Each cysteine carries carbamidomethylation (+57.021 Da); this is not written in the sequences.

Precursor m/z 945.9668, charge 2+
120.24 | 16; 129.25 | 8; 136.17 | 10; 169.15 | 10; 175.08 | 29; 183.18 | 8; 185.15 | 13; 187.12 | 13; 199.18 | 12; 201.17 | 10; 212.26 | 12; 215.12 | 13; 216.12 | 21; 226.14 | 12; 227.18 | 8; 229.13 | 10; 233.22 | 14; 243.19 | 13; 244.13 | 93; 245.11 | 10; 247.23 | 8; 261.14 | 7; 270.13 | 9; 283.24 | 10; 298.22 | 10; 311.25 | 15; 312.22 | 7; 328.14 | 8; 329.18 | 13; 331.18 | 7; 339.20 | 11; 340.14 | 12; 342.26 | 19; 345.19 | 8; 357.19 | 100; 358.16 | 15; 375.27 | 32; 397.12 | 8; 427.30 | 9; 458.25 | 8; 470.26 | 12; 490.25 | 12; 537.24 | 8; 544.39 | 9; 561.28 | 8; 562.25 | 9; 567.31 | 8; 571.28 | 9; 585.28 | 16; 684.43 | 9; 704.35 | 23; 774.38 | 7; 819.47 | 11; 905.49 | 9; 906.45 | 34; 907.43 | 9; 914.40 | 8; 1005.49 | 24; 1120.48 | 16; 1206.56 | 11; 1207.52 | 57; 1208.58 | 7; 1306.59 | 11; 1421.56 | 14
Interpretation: NELLDVSDVSDTIN[Deamidated]SIR (very high)
Calculated monoisotopic mass: 1889.9218 Da; Error: -1.5 ppm; Intensity explained: 60%; Cleavages seen: 13 of 16; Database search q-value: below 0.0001; Order not fixed by the main ion series: N1-E2, T12-I13, S15-I16
Annotated peaks: y1 175.08, a2 216.12, b2-H2O 226.14, b2 244.13, y2-H2O 270.13, a3 329.18, b3-H2O 339.20, b3-NH3 340.14, b3 357.19, y3 375.27, b4 470.26, y4 490.25, b5-H2O 567.31, b5 585.28, b6 684.43, y6 704.35, y7 819.47, y8 906.45, y8 isotope 907.43, y9 1005.49, y10 1120.48, y11 1207.52, y11 isotope 1208.58, y12 1306.59, y13 1421.56

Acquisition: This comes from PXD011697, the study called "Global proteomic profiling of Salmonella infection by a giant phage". The sample: organism: Salmonella enterica serovar Typhimurium; material: cells; medium: M9CA medium with glucose. Enzymatic digestion was performed using trypsin. The measurements were made on Orbitrap Fusion Lumos. MS2 resolution: low (0.5 m/z tolerance).